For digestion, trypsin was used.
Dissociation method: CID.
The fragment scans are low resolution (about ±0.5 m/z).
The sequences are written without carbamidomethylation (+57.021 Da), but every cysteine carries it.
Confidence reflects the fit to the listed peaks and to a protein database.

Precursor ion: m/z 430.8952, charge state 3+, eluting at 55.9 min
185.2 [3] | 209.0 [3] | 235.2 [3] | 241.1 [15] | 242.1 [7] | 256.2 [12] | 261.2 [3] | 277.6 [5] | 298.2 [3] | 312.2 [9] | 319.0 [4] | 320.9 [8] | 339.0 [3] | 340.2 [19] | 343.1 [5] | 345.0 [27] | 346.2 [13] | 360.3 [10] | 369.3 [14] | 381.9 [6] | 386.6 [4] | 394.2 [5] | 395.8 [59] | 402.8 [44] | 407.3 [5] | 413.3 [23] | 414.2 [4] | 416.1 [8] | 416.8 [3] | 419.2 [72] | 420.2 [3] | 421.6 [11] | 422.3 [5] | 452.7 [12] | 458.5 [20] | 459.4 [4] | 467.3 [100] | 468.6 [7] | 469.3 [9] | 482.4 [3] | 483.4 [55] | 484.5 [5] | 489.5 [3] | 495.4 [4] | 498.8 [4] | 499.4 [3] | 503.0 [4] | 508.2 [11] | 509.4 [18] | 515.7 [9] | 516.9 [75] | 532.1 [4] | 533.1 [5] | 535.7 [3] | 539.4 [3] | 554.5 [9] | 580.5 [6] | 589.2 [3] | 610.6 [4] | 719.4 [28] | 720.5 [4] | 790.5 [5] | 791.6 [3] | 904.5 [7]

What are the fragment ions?
256.2 y2 | 483.4 y4 | 554.5 y5 | 402.8 y7++ | 467.3 y8++ | 312.2 y8+++ | 516.9 y9++ | 345.0 y9+++ | 458.5 y8-H2O++ | 241.1 b2-H2O | 340.2 b3-H2O | 469.3 b4-H2O | 719.4 b6-H2O | 360.3 b6-H2O++ | 395.8 b7-H2O++ | 452.7 b8-H2O++ | 509.4 b9-H2O++ | 369.3 y3 or b6++ | 484.5 y4 isotope | 720.5 b6-H2O isotope

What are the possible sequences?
{"EEVEHIANLAR[Label:13C(6)15N(4)]": "high, 99%"}

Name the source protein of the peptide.
Aspartyl/glutamyl-tRNA(Asn/Gln) amidotransferase subunit C (gatC, A6QIC9), residues 7 to 17.

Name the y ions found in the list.
y2, y4, y5, y7, y8 and y9.

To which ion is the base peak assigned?
The m/z 467.3 peak is y8++, meaning the last 8 residues (EHIANLAR), charge 2+.

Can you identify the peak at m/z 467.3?
The ion y8++ accounts for m/z 467.3: the last 8 residues (EHIANLAR), charge 2+.